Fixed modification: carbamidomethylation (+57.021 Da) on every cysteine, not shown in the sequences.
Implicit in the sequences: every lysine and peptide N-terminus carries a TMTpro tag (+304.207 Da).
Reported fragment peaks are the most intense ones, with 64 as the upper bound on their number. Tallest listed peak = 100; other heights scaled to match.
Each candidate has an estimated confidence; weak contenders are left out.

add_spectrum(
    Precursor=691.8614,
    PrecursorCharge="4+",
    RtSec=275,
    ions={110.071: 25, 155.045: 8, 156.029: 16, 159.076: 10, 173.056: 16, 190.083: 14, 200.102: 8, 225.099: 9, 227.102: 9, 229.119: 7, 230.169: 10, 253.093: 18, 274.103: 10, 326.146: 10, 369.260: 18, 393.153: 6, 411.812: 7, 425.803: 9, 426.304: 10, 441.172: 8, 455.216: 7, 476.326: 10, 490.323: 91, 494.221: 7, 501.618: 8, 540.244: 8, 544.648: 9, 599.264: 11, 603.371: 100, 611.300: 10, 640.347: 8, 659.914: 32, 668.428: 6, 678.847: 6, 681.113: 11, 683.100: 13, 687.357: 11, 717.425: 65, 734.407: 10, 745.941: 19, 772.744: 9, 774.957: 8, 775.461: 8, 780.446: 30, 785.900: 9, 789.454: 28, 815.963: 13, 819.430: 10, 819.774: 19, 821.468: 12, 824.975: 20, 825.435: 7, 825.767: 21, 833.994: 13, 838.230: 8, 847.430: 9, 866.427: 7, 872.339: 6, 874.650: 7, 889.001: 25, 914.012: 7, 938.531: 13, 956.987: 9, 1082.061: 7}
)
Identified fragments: {"y2": 190.083, "b1^2": 369.260, "b2^2": 425.803, "b3^2": 490.323, "b5^2": 603.371, "b6^2": 659.914, "b7^2": 717.425, "b8^2": 745.941, "b9^2": 789.454, "b10^2": 824.975, "b11^2": 889.001, "b12^2": 938.531, "b15^3": 734.407, "b16^3": 772.744, "b18^3": 825.435, "y2-17": 173.056, "y3-17": 274.103, "y9-17": 872.339, "b9-18^2": 780.446, "b10-18^2": 815.963, "precursor-18^4": 687.357, "int SA": 159.076, "int AQ": 200.102, "int SH": 225.099, "int EP": 227.102, "int LD": 229.119, "int HD": 253.093, "int TSH": 326.146, "int TSHD": 441.172, "int PELD": 455.216, "int PELDGS": 599.264, "Imm-H": 110.071}
What it could be:
1. KIEPELDGSAQVTSHDASTNG [secure]
PTMs: only the fixed ones
Chemical formula: C104[13C]14H192N28[15N]4O43
Calculated monoisotopic mass: 2763.4172 Da
Protein match: Glucose-6-phosphate isomerase (GPI, P06744)
Taxon: Homo sapiens
Observed mass: 2763.416 Da
Peptide ends: one end was not made by the enzyme

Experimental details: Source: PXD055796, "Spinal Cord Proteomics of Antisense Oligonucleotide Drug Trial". Source species: Homo sapiens. Sample details: run type: fraction series; material: spinal cord tissue; extract: high-pH reversed-phase peptide fraction; fraction: 62. The protease used was trypsin. Fragment spectra were generated by HCD and measured on Orbitrap Astral.